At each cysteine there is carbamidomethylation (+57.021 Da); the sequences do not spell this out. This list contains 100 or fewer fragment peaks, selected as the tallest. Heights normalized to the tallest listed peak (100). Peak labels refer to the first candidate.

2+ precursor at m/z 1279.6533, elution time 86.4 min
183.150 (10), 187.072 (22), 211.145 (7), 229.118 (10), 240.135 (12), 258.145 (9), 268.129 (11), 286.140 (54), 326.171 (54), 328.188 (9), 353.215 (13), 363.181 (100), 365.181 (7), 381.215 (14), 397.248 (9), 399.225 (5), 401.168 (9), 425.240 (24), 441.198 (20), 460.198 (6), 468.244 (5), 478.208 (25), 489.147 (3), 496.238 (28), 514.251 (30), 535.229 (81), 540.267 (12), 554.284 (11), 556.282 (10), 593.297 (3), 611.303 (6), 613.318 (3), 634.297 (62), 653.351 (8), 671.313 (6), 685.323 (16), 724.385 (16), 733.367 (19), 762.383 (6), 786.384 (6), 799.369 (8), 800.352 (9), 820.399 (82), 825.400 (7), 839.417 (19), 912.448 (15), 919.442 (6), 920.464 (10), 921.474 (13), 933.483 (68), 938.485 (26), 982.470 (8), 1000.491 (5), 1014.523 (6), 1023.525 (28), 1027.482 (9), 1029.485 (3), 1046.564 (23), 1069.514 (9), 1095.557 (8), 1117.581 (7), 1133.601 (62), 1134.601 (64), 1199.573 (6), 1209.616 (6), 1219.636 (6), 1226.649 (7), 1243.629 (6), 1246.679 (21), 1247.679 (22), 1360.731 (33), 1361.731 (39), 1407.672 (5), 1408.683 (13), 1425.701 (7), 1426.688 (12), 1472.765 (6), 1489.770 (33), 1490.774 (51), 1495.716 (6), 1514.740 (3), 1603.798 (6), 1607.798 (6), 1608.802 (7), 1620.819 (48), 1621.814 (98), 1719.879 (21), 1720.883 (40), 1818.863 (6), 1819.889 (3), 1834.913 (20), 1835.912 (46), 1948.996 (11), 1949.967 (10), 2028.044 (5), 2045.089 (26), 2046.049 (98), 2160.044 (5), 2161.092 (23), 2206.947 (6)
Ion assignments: y3 +GMR (363.181), y4 +D (478.208), y5 +G (535.229), y6 +V (634.297), y7 +V (733.367), y8 +S (820.399), y9 +I (933.483), y10 +I (1046.564), y11 +S (1133.601), y12 +L (1246.679), y13 +N (1360.731), y14 +E (1489.770), y15 +M (1620.819), y16 +V (1719.879), y17 +D (1834.913), b2 +EG (187.072), b3 +V (286.140), b4 +L (399.225), b5 +D (514.251), b6 +P (611.303), b7 +L (724.385), b8 +D (839.417), b9 +V (938.485), b10 +M (1069.514), b13 +ENL (1425.701), y4-H2O (460.198), y15-NH3 (1603.798), b3-H2O (268.129), b4-H2O (381.215), b5-H2O (496.238), b6-H2O (593.297), b9-H2O (920.464), b13-H2O (1407.672), b15-H2O (1607.798), b16-H2O (1720.883), a3 (258.145), internal-PL-CO (183.150), internal-PL (211.145), internal-LD (229.118), internal-LDP (326.171), internal-VLD (328.188), internal-VLDP (425.240), internal-DPLD (441.198), internal-PLDVM (556.282), internal-PLDVME (685.323), y11+i (1134.601), y12+i (1247.679), y13+i (1361.731), b13+i (1426.688), y14+i (1490.774), b15-H2O+i (1608.802)
Proposed peptide: EGVLDPLDVMENLSIISVVGDGMR - almost certain, 99%
Modifications: none
Calculated monoisotopic mass: 2557.2768 Da
Precursor error: +6.0 ppm
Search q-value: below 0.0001
Source protein: Bifunctional aspartokinase/homoserine dehydrogenase (thrA, A0A6L9JP66)
Protein positions: 384-407
Species: Photorhabdus laumondii
Order taken from the database: E1-G2, G22-R24

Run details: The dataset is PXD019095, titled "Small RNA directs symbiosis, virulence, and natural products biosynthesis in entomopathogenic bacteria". The sample comes from Photorhabdus laumondii. Cleavage enzyme: trypsin. Measured on Q Exactive.